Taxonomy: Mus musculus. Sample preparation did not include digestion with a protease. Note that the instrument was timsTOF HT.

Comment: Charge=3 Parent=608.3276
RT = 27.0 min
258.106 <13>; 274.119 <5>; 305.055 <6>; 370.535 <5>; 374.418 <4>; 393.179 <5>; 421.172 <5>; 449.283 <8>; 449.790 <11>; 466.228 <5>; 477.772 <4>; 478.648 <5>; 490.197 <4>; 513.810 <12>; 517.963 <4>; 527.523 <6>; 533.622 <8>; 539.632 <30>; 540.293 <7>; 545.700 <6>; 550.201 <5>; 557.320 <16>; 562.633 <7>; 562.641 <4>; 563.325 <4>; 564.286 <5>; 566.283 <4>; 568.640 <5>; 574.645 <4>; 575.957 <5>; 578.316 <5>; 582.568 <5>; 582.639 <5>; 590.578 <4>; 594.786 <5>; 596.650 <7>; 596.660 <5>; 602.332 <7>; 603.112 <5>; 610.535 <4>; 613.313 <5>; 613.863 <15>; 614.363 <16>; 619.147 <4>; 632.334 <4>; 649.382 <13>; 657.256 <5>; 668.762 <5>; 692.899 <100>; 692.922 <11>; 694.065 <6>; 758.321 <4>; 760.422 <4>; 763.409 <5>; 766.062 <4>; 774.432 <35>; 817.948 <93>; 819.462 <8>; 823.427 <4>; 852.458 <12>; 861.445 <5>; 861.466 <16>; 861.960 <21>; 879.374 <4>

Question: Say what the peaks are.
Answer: 692.899 = y13++; 817.948 = y15++; 774.432 = y14++; 861.960 = y16++ isotope; 614.363 = y11++ isotope; 861.466 = y16++; 557.320 = y10++; 613.863 = y11++; 649.382 = y12++; 258.106 = b3-H2O; 513.810 = y9++; 852.458 = y16-H2O++; 449.283 = y8++; 602.332 = prec-H2O+++; 421.172 = b4-H2O; 574.645 = y16+++

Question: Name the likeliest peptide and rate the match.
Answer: {"TSSYSALSEPSRVRALV": "almost certain"}